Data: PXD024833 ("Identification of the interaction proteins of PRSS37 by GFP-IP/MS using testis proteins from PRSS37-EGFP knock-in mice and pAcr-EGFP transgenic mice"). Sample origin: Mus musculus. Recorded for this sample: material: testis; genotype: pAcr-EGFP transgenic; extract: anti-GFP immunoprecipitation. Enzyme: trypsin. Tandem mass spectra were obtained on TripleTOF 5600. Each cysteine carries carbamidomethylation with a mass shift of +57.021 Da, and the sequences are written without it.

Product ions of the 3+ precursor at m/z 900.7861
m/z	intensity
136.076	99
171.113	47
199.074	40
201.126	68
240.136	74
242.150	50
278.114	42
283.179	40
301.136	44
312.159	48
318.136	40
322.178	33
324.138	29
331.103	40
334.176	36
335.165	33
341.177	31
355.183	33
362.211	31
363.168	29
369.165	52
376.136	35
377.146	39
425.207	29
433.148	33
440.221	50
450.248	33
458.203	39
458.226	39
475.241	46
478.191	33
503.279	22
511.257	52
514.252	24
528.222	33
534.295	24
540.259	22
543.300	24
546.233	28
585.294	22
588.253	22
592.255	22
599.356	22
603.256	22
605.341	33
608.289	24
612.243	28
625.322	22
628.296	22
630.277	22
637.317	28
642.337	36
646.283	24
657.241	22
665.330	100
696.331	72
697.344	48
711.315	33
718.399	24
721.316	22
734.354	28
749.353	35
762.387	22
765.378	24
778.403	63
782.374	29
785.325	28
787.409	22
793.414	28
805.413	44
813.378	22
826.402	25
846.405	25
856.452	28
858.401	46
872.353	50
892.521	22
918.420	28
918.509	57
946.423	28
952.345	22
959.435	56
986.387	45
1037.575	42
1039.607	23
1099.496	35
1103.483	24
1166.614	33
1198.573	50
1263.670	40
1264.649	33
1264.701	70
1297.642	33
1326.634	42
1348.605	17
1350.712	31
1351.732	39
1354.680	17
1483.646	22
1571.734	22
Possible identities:
1) AEKEIYALQNTLQVLNSCNSNYK (high, 90%)
Modified residues: only the fixed ones
Chemical formula: C116H186N32O40S
Explained intensity: 18%
Protein: Coiled-coil domain-containing protein 39 (Ccdc39, Q9D5Y1)
Taxon: Mus musculus
Measured neutral mass: 2699.336 Da
Residues whose order the peaks leave open: A1-E4, I5-A7, Q9-L12, C18-N19, S20-K23
Ions assigned: 136.076 Y immonium, 312.159 b3-NH3+, 440.221 b4-H2O+, 458.226 b4+, 511.257 y4+, 785.325 y6+, 787.409 b7-H2O+, 805.413 b7+, 872.353 y7+, 918.509 b8+, 986.387 y8+, 1099.496 y9+, 1198.573 y10+, 1326.634 y11+